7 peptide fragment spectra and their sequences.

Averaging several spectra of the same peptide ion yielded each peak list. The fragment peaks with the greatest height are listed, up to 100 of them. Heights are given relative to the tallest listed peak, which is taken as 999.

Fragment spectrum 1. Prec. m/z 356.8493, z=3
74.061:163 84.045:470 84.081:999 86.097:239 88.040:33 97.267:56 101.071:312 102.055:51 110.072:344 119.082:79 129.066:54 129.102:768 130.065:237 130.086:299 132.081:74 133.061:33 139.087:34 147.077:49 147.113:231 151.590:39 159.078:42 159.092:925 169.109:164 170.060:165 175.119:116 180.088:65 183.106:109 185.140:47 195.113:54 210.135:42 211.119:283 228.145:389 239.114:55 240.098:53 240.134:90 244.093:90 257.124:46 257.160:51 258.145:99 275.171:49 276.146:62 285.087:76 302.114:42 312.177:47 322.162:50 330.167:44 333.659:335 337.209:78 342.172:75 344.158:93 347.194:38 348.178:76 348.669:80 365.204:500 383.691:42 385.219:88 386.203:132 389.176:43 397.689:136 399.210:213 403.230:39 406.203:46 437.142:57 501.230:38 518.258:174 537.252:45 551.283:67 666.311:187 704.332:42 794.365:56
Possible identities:
- ARHWDQQK: 99%
Calculated monoisotopic mass: 1067.5261 Da
Bonds covered: 6 of 7
Residues the ladder does not order: A1-R2
Assignments:
74.061  y1²⁺
84.045  Imm-Q-NH3
84.081  Imm-K-NH3
88.040  Imm-D
101.071  Imm-Q
110.072  Imm-H
129.102  y1-H2O
130.086  y1-NH3
147.113  y1
159.092  Imm-W
183.106  b3²⁺
210.135  b2-H2O
211.119  b2-NH3
228.145  b2
244.093  int(DQ)
257.124  int(QQ)
257.160  y2-H2O
258.145  y2-NH3
275.171  y2
276.146  b4²⁺
302.114  int(WD)
333.659  b5²⁺
337.209  a3
344.158  y5-NH3²⁺
347.194  b3-H2O
348.178  b3-NH3
365.204  b3
385.219  y3-H2O
386.203  y3-NH3
389.176  b6-NH3²⁺
397.689  b6²⁺
403.230  y3
501.230  y4-NH3
518.258  y4
551.283  b4
666.311  b5
704.332  y5
794.365  b6

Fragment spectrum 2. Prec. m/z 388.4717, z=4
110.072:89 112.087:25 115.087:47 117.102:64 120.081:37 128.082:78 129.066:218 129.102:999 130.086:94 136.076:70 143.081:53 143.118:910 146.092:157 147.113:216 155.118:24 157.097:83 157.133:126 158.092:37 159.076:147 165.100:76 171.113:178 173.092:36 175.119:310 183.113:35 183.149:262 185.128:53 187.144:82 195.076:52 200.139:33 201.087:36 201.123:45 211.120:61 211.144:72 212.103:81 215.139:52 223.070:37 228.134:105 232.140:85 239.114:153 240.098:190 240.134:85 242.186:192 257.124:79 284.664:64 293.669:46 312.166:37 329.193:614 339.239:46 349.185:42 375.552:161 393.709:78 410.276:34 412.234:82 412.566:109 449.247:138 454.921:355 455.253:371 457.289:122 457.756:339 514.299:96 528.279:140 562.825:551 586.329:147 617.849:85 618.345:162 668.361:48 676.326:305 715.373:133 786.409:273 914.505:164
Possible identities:
- AVQQPIKAEEKPGR: 99%
Calculated monoisotopic mass: 1549.8576 Da
Bonds covered: 11 of 13
Residues the ladder does not order: A1-V2
Assignments:
112.087  Imm-R-NH3
143.118  a2
158.092  y1-NH3
165.100  y3²⁺
171.113  b2
173.092  int(AE-CO)
175.119  y1
183.149  int(PI-CO)
200.139  int(KA)
201.087  int(AE)
211.144  int(PI)
228.134  int(VQ)
232.140  y2
242.186  int(IK)
257.124  int(QQ)
284.664  y5-H2O²⁺
293.669  y5²⁺
312.166  y3-NH3
329.193  y3
339.239  int(PIK)
349.185  y6-H2O²⁺
375.552  y10³⁺
393.709  y7²⁺
410.276  int(PIKA)
449.247  y8-NH3²⁺
457.289  y4
457.756  y8²⁺
514.299  y9²⁺
562.825  y10²⁺
586.329  y5
617.849  y11-H2O²⁺
618.345  y11-NH3²⁺
668.361  int(PIKAEE)
715.373  y6
786.409  y7
914.505  y8

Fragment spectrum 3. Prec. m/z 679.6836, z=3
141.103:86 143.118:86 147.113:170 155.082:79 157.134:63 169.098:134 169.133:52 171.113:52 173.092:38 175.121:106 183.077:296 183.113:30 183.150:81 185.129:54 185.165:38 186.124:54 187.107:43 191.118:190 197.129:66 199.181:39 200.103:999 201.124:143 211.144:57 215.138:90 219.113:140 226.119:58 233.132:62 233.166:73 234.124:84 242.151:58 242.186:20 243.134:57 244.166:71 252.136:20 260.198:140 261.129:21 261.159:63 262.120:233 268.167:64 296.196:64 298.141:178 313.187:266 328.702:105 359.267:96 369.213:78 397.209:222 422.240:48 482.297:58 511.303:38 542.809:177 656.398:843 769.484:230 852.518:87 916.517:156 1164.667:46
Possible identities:
- AQIFN[Deamidated]FSSGPAM[Oxidation]LPAEVLK: 99%
Calculated monoisotopic mass: 2036.0289 Da
Bonds covered: 9 of 18
Residues the ladder does not order: A1-Q2, F4-G9, P10-A11, P14-E16
Assignments:
141.103  int(PA-CO)
147.113  y1
155.082  int(GP)
169.098  int(PA)
183.077  b2-NH3
183.150  int(LP-CO)
200.103  b2
211.144  int(LP)
226.119  int(GPA)
233.132  int(M[Oxidation]L-CO)
233.166  int(IF-CO)
242.151  int(QI)
242.186  y2-H2O
260.198  y2
261.129  int(M[Oxidation]L)
261.159  int(IF)
298.141  int(PAE)
313.187  b3
328.702  y6²⁺
359.267  y3
397.209  int(PAEV)
542.809  y10²⁺
656.398  y6
769.484  y7
852.518  y8-CH4SO
916.517  y8
1164.667  y12-CH4SO

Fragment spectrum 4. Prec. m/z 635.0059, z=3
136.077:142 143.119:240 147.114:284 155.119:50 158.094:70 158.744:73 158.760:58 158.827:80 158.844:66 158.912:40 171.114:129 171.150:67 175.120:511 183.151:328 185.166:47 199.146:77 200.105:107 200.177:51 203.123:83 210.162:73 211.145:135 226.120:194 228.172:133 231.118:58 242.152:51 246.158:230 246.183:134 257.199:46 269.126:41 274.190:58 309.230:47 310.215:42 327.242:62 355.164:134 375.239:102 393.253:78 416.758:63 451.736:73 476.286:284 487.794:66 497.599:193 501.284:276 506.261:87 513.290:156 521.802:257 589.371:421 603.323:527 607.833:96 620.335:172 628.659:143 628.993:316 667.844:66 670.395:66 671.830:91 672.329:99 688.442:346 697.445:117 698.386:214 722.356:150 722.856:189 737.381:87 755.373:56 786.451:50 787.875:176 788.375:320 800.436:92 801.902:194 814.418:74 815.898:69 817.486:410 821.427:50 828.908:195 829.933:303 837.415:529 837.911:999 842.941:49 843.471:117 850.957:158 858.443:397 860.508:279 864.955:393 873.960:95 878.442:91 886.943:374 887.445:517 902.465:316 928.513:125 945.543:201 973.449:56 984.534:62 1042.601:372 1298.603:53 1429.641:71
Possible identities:
- AVIEREFRPGIETTER: 90%
Calculated monoisotopic mass: 1901.9959 Da
Bonds covered: 7 of 15
Residues the ladder does not order: A1-V2, I3-R5, F7-R8, P9-E12
Assignments:
143.119  a2
158.094  y1-NH3
171.114  b2
175.120  y1
451.736  y8²⁺
501.284  b8²⁺
506.261  y4
603.323  y10²⁺
667.844  y11²⁺
670.395  a6
698.386  b6
737.381  y12-NH3²⁺
800.436  b14²⁺
801.902  y13-NH3²⁺
858.443  y14-NH3²⁺
864.955  b15²⁺
902.465  y8
984.534  b8-NH3

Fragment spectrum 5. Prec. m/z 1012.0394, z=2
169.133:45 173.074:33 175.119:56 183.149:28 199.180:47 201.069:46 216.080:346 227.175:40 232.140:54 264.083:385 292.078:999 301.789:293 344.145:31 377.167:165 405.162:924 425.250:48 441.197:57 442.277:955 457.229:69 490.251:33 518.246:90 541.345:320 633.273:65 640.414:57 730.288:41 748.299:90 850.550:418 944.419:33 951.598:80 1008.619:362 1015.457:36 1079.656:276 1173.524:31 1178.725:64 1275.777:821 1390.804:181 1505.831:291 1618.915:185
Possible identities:
- C[Carbamidomethyl]MIIDDPVAGTPLVVPLGR: 99%
Calculated monoisotopic mass: 2022.0642 Da
Bonds covered: 15 of 18
Residues the ladder does not order: C1-M2, P12-L13, P16-L17
Assignments:
175.119  y1
199.180  int(II-CO)
227.175  int(II)
232.140  y2
264.083  a2
292.078  b2
344.145  int(IDD)
377.167  a3
405.162  b3
425.250  y4-NH3
441.197  int(IDDP)
442.277  y4
457.229  int(IIDD)
490.251  a4
518.246  b4
541.345  y5
633.273  b5
640.414  y6
730.288  b6-H2O
748.299  b6
850.550  y8
944.419  b8
951.598  y9
1008.619  y10
1015.457  b9
1079.656  y11
1173.524  b11
1178.725  y12
1275.777  y13
1390.804  y14
1505.831  y15
1618.915  y16

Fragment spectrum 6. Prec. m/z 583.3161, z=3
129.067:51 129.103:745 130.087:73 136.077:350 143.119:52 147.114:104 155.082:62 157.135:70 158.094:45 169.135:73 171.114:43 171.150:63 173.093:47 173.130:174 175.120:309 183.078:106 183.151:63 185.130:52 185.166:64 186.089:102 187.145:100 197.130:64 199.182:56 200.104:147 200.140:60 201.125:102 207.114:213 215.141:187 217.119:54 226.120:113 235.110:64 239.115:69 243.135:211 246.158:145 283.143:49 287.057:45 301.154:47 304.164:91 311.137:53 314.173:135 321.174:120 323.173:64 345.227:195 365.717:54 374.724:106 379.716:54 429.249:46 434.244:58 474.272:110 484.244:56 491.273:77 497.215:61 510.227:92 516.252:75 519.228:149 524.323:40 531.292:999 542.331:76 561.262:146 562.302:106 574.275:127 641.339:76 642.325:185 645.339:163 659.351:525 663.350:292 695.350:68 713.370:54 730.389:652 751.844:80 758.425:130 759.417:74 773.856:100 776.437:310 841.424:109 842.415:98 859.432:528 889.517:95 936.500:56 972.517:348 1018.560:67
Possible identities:
- AYKAQTILEAQGEVAR: 99%
Calculated monoisotopic mass: 1746.9264 Da
Bonds covered: 13 of 15
Residues the ladder does not order: A1-Y2, K3-A4
Assignments:
136.077  Imm-Y
143.119  int(VA-CO)
158.094  y1-NH3
171.114  int(VA)
175.120  y1
186.089  int(QG)
187.145  int(TI-CO)
197.130  int(TI-H2O)
200.104  int(AQ)
200.140  int(KA)
207.114  a2
215.141  int(TI)
235.110  b2
243.135  int(LE)
246.158  y2
283.143  int(AQT-H2O)
301.154  int(AQT)
314.173  int(LEA)
321.174  y6-H2O²⁺
323.173  b6-H2O²⁺
345.227  y3
379.716  b7-H2O²⁺
429.249  int(KAQT)
434.244  b4
474.272  y4
531.292  y5
562.302  b5
641.339  y6-H2O
642.325  y6-NH3
645.339  b6-H2O
659.351  y6
663.350  b6
730.389  y7
758.425  b7-H2O
759.417  b7-H2O iso1
776.437  b7
841.424  y8-H2O
842.415  y8-H2O iso1
859.432  y8
889.517  b8
972.517  y9
1018.560  b9

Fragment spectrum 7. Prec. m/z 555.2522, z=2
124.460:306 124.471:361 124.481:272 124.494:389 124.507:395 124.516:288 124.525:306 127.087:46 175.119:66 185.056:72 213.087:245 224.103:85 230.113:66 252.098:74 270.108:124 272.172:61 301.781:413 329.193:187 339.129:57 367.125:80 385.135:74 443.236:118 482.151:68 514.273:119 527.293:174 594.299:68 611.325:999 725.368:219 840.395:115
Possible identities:
- DGPDNPANGPR: 99%
Calculated monoisotopic mass: 1108.4897 Da
Bonds covered: 8 of 10
Residues the ladder does not order: D1-P3
Assignments:
175.119  y1
213.087  int(PD)
252.098  b3-H2O
270.108  b3
272.172  y2
329.193  y3
367.125  b4-H2O
385.135  b4
443.236  y4
482.151  b5-NH3
514.273  y5
594.299  y6-NH3
611.325  y6
725.368  y7
840.395  y8

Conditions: In terms of species, the sample is from Escherichia coli. Fragmented using HCD.